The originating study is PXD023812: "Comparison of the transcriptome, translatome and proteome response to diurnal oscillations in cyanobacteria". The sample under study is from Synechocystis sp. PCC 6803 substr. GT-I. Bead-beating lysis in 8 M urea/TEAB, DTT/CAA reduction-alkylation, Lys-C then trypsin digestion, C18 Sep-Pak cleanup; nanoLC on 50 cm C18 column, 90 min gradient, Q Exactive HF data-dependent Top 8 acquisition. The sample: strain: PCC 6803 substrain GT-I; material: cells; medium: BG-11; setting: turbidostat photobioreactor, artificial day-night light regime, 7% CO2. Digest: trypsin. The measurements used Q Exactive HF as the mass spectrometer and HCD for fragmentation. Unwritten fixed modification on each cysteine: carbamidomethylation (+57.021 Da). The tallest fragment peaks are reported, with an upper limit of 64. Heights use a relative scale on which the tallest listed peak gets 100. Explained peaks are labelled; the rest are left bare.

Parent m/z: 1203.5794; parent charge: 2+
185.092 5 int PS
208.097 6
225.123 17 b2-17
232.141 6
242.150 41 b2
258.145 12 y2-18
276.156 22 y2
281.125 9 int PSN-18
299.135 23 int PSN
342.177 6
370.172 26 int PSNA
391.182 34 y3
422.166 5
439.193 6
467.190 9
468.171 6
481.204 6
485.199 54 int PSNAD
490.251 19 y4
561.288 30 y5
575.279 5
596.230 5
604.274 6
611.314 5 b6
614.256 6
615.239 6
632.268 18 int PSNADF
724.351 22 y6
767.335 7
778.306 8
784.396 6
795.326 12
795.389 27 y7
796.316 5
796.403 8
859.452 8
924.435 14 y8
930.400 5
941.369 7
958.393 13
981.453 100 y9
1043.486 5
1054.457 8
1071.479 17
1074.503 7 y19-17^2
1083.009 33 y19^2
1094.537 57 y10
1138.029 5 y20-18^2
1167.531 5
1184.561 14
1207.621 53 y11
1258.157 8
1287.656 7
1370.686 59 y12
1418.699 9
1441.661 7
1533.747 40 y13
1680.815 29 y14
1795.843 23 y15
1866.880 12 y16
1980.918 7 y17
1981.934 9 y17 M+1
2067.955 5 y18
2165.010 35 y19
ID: LQPSNADFYYLLGEAYAVDEK (confident, 99%)
Modified residues: none; Calculated mass: 2405.1427 Da; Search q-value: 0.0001; Protein match: Slr2048 protein (slr2048, P73091); Location: 344-364; Residues the ladder does not order: L1-Q2, E20-K21